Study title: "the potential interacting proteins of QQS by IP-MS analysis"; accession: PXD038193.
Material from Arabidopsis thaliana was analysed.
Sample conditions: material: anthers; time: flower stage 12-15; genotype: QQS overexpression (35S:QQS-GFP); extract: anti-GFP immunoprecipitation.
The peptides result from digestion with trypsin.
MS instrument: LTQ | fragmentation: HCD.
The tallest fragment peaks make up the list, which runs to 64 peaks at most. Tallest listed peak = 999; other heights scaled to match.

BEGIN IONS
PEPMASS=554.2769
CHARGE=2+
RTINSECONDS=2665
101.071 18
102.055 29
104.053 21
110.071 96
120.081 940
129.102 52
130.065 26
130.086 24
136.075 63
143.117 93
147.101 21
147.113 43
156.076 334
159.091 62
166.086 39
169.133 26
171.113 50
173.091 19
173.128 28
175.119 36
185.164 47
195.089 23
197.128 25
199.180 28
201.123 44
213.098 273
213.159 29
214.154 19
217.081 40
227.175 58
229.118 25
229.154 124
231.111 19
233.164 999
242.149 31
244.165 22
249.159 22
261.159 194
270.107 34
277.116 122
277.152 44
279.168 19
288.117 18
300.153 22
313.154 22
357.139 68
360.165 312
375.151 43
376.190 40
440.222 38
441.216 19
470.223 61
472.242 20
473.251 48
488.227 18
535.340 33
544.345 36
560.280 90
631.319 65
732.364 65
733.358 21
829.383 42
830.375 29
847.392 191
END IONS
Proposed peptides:
  FLRGDEENK (85%)
Formula: C47H74N14O17
Theoretical neutral mass: 1106.5356 Da
Error: +3.3 ppm
Cleavages seen: 3 of 8
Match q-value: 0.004
Protein match: Beta-glucosidase (C24_LOCUS23667, A0A5S9Y9M6)
Species: Arabidopsis thaliana
Observed mass: 1106.539 Da
Ion assignments: 102.055 -> imm(E) | 120.081 -> imm(F) | 129.102 -> y1-H2O | 130.086 -> y1-NH3 | 147.113 -> y1 | 233.164 -> a2 | 261.159 -> b2 | 829.383 -> b7-H2O | 830.375 -> b7-NH3 | 847.392 -> b7